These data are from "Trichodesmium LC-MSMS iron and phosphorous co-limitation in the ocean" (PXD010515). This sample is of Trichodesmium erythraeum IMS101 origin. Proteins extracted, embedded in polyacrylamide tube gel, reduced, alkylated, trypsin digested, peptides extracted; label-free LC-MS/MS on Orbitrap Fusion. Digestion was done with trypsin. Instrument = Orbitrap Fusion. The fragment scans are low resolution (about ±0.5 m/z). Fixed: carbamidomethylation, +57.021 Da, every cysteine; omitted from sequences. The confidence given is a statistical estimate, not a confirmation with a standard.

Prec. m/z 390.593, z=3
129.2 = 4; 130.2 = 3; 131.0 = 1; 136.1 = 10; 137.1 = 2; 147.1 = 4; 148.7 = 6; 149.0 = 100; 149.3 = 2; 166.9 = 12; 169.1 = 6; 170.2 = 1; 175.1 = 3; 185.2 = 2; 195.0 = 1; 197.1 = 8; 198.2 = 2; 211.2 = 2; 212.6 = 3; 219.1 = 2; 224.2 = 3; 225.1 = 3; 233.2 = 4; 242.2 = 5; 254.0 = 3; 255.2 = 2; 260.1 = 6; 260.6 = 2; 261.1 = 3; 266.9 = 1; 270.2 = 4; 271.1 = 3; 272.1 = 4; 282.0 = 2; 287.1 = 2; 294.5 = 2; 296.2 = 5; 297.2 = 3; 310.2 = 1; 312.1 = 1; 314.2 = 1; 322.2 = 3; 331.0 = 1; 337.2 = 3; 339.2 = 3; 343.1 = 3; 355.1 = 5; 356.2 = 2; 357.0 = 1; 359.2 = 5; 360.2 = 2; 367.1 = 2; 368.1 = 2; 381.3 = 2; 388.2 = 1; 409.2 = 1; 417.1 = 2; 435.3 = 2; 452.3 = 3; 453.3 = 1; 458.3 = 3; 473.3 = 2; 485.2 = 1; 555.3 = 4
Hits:
1. LKIPYPVVLK: 0.99
Modified residues: none; Formula: C59H100N12O12; Intensity explained: 14%; Bonds covered: 6 of 9; Source protein: Succinyl-CoA synthetase (ADP-forming) beta subunit (Tery_2750, Q110Z1); Protein positions: 34-43; Precursor neutral mass: 1168.757 Da
What each peak is: imm Y 136.1; y2 260.1; y3 359.2; y1 147.1; y5 555.3; b3-H2O 337.2; b2-NH3 225.1; y4 458.3; b4 452.3